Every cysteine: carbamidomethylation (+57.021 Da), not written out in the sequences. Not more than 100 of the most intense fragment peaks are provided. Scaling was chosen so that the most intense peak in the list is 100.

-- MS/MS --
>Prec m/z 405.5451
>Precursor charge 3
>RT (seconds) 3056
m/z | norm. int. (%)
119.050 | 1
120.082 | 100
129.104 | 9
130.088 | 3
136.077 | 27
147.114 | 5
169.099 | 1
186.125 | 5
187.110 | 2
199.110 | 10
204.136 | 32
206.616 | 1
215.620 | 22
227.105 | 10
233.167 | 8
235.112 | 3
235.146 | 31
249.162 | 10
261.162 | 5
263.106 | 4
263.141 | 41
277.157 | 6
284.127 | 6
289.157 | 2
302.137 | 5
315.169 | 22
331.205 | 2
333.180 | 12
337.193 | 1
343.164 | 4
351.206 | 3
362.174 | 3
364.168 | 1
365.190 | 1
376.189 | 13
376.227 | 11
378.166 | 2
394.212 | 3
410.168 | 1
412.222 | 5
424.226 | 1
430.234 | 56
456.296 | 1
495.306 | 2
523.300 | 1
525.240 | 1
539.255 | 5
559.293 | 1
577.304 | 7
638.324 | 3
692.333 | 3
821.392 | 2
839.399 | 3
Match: VYLFDFPEGK, probability 99%
Modified residues: none | Formula: C60H83N11O16 | Calculated monoisotopic mass: 1213.6019 Da | Precursor mass error: +9.5 ppm | Matched intensity: 94% | From protein: Semaphorin-7A (SEMA7A, O75326) | Position in protein: 95-104 | Neutral mass: 1213.613 Da
Matched peaks: F immonium = 120.08 | y1-H2O+ = 129.10 | y1-NH3+ = 130.09 | Y immonium = 136.08 | y1+ = 147.11 | y2-H2O+ = 186.13 | y2-NH3+ = 187.11 | internal PE-CO = 199.11 | y2+ = 204.14 | y4-H2O++ = 206.62 | y4++ = 215.62 | internal PE = 227.11 | internal LF-CO = 233.17 | internal FD-CO = 235.11 | a2+ = 235.15 | internal YL-CO = 249.16 | internal LF = 261.16 | internal FD = 263.11 | b2+ = 263.14 | internal YL = 277.16 | internal PEG = 284.13 | y5++ = 289.16 | y3-H2O+ = 315.17 | y3+ = 333.18 | internal LFD = 376.19 | b3+ = 376.23 | y4-H2O+ = 412.22 | internal YLF = 424.23 | y4+ = 430.23 | b4+ = 523.30 | internal YLFD = 539.26 | y5-H2O+ = 559.29 | y5+ = 577.30 | b5+ = 638.32 | y6+ = 692.33 | y7-H2O+ = 821.39 | y7+ = 839.40

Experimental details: The analysed material came from Homo sapiens. Protease used: trypsin. Ions fragmented via HCD.